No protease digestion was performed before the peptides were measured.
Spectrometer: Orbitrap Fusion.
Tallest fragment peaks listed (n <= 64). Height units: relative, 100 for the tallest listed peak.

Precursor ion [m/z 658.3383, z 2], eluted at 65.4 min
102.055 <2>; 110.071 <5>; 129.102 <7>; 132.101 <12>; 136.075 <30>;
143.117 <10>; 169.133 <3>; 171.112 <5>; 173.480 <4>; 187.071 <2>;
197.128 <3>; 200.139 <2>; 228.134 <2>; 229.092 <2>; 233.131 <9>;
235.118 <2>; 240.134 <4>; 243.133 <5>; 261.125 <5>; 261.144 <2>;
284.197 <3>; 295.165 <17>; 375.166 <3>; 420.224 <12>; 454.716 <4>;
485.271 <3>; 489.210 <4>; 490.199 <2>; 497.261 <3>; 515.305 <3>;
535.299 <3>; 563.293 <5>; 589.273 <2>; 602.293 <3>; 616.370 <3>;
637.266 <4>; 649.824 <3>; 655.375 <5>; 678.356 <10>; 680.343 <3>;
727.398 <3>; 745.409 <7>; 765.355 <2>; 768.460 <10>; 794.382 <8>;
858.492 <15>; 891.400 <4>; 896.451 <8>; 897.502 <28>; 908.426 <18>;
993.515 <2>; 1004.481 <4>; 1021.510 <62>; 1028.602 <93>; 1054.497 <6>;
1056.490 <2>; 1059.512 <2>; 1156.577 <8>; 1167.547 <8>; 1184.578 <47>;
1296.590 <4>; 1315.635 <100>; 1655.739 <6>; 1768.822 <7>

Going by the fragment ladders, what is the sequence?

Precursor m/z = 658.3383, charge = 2+, neutral mass = 1314.662 Da.

y series from the C-terminal end, starting value H2O + H+ (19.018):
y1 132.101: +113.083 = L/I
y2 295.165: +163.064 = Y
y ion 896.451: +601.286 = an unresolved gap
y ion 1059.512: +163.061 = Y
From the end of the y ladder to the whole peptide (MH+): 256.16 = a gap that fits K + Q (order open)

b ions, from the N-terminus, starting at a proton (1.007):
b ion 420.224: +419.217 = an unresolved gap
b ion 680.343: +260.119 = a gap that fits L/I + M(+15.99), or P + Y (order open)
b ion 794.382: +114.039 = N
b ion 908.426: +114.044 = N
b ion 1021.510: +113.084 = L/I
b ion 1184.578: +163.068 = Y
Last b ion to whole peptide (MH+, less water): 113.08 = L/I

Result: <gap 256.16>Y<gap 260.119>NNLYL, incomplete where a mass is shown. I and L are not distinguished.

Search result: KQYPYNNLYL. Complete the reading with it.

256.16: KQ, 256.154 by calculation
260.119: PY, 260.116 by calculation
Peptide mass: 1314.661 Da (calculated).

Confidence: very high
Peak annotations: 132.101 [y1]; 295.165 [y2]; 896.451 [y7]; 1059.512 [y8]; 420.224 [b3]; 680.343 [b5]; 794.382 [b6]; 908.426 [b7]; 454.716 [b7 2+]; 1021.510 [b8]; 1184.578 [b9]; 240.134 [b2-NH3]; 891.400 [b7-NH3]; 1004.481 [b8-NH3]; 1167.547 [b9-NH3]; 993.515 [a8]; 1156.577 [a9]; 649.824 [p-NH3 2+]; 375.166 [internal-PYN]; 489.210 [internal-PYNN]; 602.293 [internal-PYNNL]; 765.355 [internal-PYNNLY]; 136.075 [immonium Y]